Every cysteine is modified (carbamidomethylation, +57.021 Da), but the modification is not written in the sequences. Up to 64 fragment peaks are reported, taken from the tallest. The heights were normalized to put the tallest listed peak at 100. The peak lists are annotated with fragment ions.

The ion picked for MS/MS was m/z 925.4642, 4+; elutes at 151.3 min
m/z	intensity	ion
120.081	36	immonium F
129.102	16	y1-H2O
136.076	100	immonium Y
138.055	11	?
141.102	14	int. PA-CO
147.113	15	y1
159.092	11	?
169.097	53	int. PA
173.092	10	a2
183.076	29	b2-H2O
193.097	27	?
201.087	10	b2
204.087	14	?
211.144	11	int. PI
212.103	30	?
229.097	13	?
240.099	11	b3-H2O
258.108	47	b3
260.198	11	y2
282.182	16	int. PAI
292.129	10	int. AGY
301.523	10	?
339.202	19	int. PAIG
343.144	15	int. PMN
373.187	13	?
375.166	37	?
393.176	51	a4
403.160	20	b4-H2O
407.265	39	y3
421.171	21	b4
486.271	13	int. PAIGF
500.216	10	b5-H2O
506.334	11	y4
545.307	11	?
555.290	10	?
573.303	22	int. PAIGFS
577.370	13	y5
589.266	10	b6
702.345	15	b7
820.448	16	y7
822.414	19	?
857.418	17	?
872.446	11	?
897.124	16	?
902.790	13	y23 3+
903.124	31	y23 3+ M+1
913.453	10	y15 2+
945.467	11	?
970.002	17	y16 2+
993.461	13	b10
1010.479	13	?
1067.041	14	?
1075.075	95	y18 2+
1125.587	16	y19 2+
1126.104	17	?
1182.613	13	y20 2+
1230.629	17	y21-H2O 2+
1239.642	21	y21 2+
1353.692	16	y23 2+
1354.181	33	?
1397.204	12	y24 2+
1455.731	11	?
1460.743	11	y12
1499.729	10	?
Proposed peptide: EAGYPAIGFSPMNNTPILLHDHNEFLNEAVFLK (confident)
Mods: none
Formula: C170H252N42O49S
Share of listed intensity explained: 73%
Backbone bonds with an ion: 20 of 32
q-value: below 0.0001
Neutral mass: 3697.828 Da
Order taken from the database: E1-A2, P5-A6, G8-F9, P11-M12, P16-I17, L19-D21, H22-L26, N27-E28

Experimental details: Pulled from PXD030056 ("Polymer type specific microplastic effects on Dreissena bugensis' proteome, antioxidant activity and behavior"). Sample species: Dreissena rostriformis bugensis. Recorded for this sample: material: digestive gland. Protease: trypsin. The experiment used Q Exactive HF-X as its mass spectrometer.